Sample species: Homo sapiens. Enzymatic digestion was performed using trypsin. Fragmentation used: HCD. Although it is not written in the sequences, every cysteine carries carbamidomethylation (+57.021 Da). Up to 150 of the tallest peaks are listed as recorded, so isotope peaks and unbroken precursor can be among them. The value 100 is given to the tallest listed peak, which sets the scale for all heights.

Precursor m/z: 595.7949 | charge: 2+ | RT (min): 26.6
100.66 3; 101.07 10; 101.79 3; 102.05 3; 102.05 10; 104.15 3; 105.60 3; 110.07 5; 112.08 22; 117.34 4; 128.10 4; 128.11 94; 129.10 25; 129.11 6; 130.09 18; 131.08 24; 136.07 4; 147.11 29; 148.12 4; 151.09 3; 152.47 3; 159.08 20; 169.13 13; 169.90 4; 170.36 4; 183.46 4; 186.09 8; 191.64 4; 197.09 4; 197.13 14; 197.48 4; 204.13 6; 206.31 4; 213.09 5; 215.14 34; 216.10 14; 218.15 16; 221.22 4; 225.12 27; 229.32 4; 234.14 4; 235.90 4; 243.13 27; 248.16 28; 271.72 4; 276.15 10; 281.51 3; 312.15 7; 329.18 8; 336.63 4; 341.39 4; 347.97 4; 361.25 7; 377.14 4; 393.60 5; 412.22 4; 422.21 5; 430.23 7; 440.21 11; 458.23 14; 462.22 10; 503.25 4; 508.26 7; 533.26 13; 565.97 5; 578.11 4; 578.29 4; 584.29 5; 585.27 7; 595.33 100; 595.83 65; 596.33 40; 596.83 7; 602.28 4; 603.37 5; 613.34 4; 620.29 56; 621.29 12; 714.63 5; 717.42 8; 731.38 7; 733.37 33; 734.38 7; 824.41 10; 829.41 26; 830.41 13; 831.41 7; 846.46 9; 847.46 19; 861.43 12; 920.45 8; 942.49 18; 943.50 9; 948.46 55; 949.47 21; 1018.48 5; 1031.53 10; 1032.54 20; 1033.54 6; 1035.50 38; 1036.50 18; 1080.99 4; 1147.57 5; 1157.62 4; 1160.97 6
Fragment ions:
y1+	147.11
y2+	276.15
y4+	462.22
y5+	533.26
y6+	620.29
y7+	733.37
y8+	861.43
y9+	948.46
y10+	1035.50
b2+	243.13
b4+	458.23
y1-H2O+	129.10
y1-NH3+	130.09
y6-H2O+	602.28
y8-H2O++	422.21
b2-H2O+	225.12
b3-H2O+	312.15
b4-H2O+	440.21
a1+	128.11
a2+	215.14
a4+	430.23
int(SA-CO)	131.08
int(SA)	159.08
int(SQ)	216.10
int(SQI)	329.18
imm(Q)	101.07
imm(E)	102.05
a1+ isotope	129.11
y1+ isotope	148.12
y6+ isotope	621.29
y9+ isotope	949.47
y10+ isotope	1036.50
Proposed peptide: [Acetyl]-LSSQISAGEEK [90%]
PTMs: acetylation on the N-terminus
Calculated mass: 1189.5826 Da
Explained intensity: 49%
Bonds covered: 9 of 10
Protein: Protein LYRIC (MTDH, Q86UE4)
Protein's organism: Homo sapiens